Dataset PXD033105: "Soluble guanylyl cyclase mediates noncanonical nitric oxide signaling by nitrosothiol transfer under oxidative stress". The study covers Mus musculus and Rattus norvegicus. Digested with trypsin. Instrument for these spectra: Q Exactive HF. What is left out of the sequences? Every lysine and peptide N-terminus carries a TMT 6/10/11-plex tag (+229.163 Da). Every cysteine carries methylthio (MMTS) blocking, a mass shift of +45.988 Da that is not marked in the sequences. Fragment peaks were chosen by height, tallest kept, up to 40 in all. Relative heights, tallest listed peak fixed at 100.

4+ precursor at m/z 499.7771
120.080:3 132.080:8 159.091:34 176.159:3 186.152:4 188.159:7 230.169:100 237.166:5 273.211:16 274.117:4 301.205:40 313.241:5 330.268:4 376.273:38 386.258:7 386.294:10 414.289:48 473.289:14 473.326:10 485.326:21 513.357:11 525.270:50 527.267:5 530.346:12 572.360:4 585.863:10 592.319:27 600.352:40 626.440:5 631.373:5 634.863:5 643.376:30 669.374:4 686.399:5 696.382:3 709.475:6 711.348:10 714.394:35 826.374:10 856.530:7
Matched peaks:
Imm-W: 159.091
cleaved tag: 230.169
a1: 273.211
b1: 301.205
y1: 376.273
a2: 386.294
b2: 414.289
int(KD): 473.289
b3: 485.326
y2: 525.270
a4: 572.360
b7²⁺: 585.863
y5²⁺: 592.319
b4: 600.352
b8-NH3²⁺: 634.863
b8²⁺: 643.376
a5: 686.399
b5-H2O: 696.382
y3: 711.348
b5: 714.394
y4: 826.374
Possible sequences:
  AIADNVKDWCK, probability 99%
Mods: only the fixed ones | Formula: C80[13C]12H149N18[15N]3O23S2 | Calculated monoisotopic mass: 1995.0890 Da | Explained intensity: 83% | Backbone bonds with an ion: 10 of 10 | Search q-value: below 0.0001 | Neutral mass: 1995.079 Da | Residues whose order the peaks leave open: none